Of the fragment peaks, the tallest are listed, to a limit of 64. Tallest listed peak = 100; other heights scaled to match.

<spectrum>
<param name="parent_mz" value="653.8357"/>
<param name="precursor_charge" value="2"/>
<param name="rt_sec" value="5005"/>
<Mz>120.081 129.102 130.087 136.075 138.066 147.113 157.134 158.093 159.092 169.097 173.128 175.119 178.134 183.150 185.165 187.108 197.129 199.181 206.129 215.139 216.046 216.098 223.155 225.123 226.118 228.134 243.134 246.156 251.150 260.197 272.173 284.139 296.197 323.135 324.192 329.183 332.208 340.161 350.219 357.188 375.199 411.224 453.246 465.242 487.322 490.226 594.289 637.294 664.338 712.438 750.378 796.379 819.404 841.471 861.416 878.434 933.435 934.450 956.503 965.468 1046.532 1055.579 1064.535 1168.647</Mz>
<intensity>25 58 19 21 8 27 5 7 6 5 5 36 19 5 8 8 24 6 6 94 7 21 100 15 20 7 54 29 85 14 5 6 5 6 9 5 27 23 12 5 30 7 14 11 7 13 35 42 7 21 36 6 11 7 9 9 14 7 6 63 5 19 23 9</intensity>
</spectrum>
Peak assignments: a2 215.139, y8 965.468, b2 243.134, y5 637.294, y1 175.119, y6 750.378, y3 375.199, y2 246.156, imm(F) 120.081, y9 1064.535, internal SQ 216.098, b2-H2O 225.123, y4 490.226, y7 878.434, b3-H2O 324.192, y7-NH3 861.416, internal VS 187.108, y1-NH3 158.093, b4-H2O 411.224, internal VS-H2O 169.097, y3-H2O 357.188, y9-H2O 1046.532, internal SQI 329.183
Possible identities:
#1 ELVSQIFDEAR (99%)
Elemental formula: C57H91N15O20 | Theoretical neutral mass: 1305.6565 Da | Mass error: +0.3 ppm | Bond coverage: 9 of 10 | Protein: ATP-dependent RNA helicase ded1 (ded1, Q4WP13) | Position in protein: 286-296 | Organism: Aspergillus fumigatus | Order not fixed by the main ion series: E1-L2
Apparently also in the isolation window: HLVDEPQNLIK, charge 2, m/z 653.36; its peaks: y1 147.113, b2 251.150, y2 260.197, b3 350.219, b4 465.242, y4 487.322, b5 594.289, y6 712.438, b7 819.404, y8 956.503, y9 1055.579

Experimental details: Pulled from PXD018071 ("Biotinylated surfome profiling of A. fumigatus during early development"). The sample under study is from Aspergillus fumigatus CEA10. Sample conditions: strain: CEA10; extract: SDS buffer extract. The proteins were cleaved with trypsin. Instrument for these spectra: Q Exactive HF.